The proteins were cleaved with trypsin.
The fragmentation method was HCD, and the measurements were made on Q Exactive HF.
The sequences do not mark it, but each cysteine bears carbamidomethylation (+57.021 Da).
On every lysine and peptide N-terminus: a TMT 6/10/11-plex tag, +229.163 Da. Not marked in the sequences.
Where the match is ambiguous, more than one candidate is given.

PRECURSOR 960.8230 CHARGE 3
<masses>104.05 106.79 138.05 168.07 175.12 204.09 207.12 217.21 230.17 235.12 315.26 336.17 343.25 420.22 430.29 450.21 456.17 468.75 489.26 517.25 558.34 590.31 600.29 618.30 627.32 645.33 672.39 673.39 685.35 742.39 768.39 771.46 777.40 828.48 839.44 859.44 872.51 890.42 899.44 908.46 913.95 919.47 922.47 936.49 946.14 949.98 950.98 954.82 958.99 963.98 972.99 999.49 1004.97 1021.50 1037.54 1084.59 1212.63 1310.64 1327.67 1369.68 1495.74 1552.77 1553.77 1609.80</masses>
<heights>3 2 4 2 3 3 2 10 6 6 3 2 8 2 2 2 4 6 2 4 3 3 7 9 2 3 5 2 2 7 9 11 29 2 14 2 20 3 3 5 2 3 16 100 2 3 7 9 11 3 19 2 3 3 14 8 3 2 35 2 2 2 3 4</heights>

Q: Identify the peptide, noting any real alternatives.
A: ISQNVTPDQDPAGGPHTPPPPGTAGSR [firm]

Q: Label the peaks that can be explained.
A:
- y1, 175.12
- int. PH-CO, 207.12
- tag ion, 230.17
- int. PH, 235.12
- a1, 315.26
- int. PHT, 336.17
- b1, 343.25
- y9++, 420.22
- b2, 430.29
- int. PDQD, 456.17
- y10++, 468.75
- int. PAGGPH, 517.25
- b3, 558.34
- y7-H2O, 627.32
- y7, 645.33
- b4, 672.39
- y8, 742.39
- y17-H2O++, 768.39
- b5, 771.46
- y17++, 777.40
- y9, 839.44
- b6, 872.51
- y19-NH3++, 890.42
- b16-NH3++, 913.95
- y10-NH3, 919.47
- b16++, 922.47
- y10, 936.49
- p-H2O+++, 954.82
- b17-H2O++, 963.98
- b17++, 972.99
- y21++, 1004.97
- b18++, 1021.50
- y11, 1037.54
- b8, 1084.59
- b9, 1212.63
- b10-NH3, 1310.64
- b10, 1327.67
- b13, 1552.77
- y17, 1553.77
- b14, 1609.80

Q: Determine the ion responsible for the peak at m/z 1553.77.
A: The peak at m/z 1553.77 is y17: the last 17 residues (PAGGPHTPPPPGTAGSR), charge 1+.

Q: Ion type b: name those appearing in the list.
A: b1, b2, b3, b4, b5, b6, b8, b9, b10, b13, b14, b16, b17 and b18.

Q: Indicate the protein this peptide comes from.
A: Family with sequence similarity 114, member A1 (Fam114a1, A0A8I5ZXD6), residues 198 to 224; number of other genes with the same peptide: 2.